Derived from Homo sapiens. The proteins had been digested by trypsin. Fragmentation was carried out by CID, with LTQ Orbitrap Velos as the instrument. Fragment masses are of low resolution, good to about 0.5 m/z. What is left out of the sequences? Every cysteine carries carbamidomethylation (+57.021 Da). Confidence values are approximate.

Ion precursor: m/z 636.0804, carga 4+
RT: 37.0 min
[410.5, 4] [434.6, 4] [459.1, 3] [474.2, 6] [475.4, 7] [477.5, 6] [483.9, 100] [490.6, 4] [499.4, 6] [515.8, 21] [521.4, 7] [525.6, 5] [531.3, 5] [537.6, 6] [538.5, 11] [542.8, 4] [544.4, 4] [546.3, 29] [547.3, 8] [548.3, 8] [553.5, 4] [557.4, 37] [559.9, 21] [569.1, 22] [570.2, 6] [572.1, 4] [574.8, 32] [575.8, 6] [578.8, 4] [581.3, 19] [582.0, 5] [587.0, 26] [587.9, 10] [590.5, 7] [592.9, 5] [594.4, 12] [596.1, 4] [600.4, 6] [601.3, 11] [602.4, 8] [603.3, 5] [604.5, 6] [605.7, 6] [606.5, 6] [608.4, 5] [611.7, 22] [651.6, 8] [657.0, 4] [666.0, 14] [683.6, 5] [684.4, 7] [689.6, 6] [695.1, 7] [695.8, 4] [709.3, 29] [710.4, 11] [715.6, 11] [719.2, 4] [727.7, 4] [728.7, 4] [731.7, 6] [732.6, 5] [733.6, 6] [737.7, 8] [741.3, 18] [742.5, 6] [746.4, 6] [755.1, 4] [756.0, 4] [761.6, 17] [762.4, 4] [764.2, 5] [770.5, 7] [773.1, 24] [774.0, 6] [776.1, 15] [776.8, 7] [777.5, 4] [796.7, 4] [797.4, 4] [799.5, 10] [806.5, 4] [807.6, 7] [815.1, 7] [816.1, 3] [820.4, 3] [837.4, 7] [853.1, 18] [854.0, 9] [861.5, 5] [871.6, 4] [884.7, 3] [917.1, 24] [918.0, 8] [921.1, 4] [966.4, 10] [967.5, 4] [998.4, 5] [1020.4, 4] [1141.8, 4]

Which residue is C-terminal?
Lysine (K).

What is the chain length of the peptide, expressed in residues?
21 residues in total.

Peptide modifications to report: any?
Yes, the peptide has oxidation on M6.

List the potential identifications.
SKKPLM(+15.99)VIHHLEDCQYSQALK (99%)

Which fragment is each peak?
515.8 b13(3+)
546.3 y5
547.3 y5 M+1
569.1 b14(3+)
581.3 y14(3+)
594.4 b10(2+)
709.3 y6
710.4 y6 M+1
715.6 b12(2+)
761.6 b19(3+)
773.1 b13(2+)
776.1 y19(3+)
837.4 y7
853.1 b14(2+)
917.1 b15(2+)